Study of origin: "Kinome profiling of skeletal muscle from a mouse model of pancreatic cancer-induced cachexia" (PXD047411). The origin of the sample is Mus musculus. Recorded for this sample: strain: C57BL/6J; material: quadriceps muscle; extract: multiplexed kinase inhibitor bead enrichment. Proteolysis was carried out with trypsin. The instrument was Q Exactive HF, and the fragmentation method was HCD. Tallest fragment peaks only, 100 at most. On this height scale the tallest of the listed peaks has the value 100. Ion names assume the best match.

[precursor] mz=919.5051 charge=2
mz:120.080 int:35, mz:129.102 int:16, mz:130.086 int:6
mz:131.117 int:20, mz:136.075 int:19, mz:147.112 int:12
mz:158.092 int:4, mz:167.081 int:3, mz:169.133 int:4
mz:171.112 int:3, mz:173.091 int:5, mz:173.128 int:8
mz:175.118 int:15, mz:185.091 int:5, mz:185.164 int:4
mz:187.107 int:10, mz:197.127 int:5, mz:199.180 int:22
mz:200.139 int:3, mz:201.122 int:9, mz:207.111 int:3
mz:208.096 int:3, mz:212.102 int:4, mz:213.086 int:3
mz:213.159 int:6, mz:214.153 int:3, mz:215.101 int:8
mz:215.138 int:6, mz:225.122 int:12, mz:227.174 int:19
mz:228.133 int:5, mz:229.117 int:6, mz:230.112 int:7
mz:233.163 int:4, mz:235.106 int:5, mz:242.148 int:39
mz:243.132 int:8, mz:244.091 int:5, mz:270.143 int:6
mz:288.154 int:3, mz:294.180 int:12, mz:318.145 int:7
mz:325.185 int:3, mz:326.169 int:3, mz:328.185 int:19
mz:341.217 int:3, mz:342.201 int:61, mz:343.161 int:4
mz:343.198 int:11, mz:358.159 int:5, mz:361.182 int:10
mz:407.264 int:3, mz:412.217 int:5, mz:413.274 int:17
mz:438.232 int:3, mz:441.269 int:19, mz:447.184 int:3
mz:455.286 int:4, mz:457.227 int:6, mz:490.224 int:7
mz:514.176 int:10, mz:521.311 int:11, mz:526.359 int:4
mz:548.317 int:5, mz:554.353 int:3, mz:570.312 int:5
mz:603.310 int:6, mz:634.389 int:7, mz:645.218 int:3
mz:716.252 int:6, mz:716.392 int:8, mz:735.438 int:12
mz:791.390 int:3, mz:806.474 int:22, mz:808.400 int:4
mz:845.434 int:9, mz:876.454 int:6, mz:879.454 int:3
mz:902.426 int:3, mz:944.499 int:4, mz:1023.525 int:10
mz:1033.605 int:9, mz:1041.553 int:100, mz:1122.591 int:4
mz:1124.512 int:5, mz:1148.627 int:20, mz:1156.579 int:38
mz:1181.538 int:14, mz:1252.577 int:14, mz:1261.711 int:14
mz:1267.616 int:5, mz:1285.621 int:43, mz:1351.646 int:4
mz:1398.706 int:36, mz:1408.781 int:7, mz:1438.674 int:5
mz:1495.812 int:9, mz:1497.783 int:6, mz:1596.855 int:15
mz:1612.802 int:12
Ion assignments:
147.112 → y1
294.180 → y2
407.264 → y3
521.311 → y4
634.389 → y5
735.438 → y6
806.474 → y7
1033.605 → y9
1148.627 → y10
1261.711 → y11
1408.781 → y12
1495.812 → y13
1596.855 → y14
242.148 → b2
343.198 → b3
129.102 → y1-H2O
130.086 → y1-NH3
225.122 → b2-NH3
325.185 → b3-H2O
326.169 → b3-NH3
412.217 → b4-H2O
902.426 → b8-NH3
214.153 → a2
341.217 → int LNI
343.161 → int LDN
490.224 → int FLDN
120.080 → imm F
First choice: IQTSFLDNIATLNIFK, very strong, 99%
PTMs: none; Formula: C85H136N20O25; Share of listed intensity explained: 28%; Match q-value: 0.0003; Taxon: Mus musculus; Neutral mass: 1836.996 Da; Residues whose order the peaks leave open: I1-Q2, N8-I9